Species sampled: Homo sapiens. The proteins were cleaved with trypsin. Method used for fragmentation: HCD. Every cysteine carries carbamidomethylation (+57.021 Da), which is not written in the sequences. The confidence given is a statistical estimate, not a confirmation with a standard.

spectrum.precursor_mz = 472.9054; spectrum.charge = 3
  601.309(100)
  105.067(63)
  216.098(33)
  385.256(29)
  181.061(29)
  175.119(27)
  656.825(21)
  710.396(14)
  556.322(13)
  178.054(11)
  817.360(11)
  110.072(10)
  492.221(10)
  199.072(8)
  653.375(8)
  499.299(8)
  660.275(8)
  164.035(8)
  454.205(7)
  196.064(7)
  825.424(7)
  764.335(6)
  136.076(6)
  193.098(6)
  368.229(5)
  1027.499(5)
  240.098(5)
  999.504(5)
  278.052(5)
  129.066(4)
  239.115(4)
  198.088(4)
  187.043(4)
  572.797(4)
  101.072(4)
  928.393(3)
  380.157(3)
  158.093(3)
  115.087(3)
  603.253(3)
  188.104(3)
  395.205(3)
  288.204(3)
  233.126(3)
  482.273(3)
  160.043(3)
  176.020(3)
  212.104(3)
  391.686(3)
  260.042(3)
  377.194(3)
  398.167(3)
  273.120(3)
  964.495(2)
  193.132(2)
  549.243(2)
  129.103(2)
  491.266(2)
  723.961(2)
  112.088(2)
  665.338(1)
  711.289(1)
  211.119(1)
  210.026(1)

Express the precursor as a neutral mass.
1415.694 Da, where the mass equals 3 times (m/z − 1.00728).

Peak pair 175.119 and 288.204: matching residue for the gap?
The interval measures 113.085 and matches leucine or isoleucine (L/I), residue mass 113.084.

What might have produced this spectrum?
SQGYRDGPGNPLR (99%)

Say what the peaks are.
imm. Q: 101.072
imm. R-NH3: 112.088
imm. Y: 136.076
y1-NH3: 158.093
y1: 175.119
a2: 188.104
y3(2+): 193.132
b2-H2O: 198.088
b2-NH3: 199.072
internal NP: 212.104
b2: 216.098
b3: 273.120
y2: 288.204
y3-NH3: 368.229
internal GYR: 377.194
y3: 385.256
y4-NH3: 482.273
y9(2+): 491.266
internal GYRD: 492.221
y4: 499.299
y5: 556.322
y10(2+): 572.797
y11(2+): 601.309
y6: 653.375
y12-NH3(2+): 656.825
y12(2+): 665.338
y7: 710.396
b7: 764.335
y8: 825.424
y9-NH3: 964.495

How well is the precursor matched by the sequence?
With a calculated m/z of 472.9041, the error comes to +2.7 ppm.

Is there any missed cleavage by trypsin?
1, located after R5.

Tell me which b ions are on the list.
b2, b3 and b7.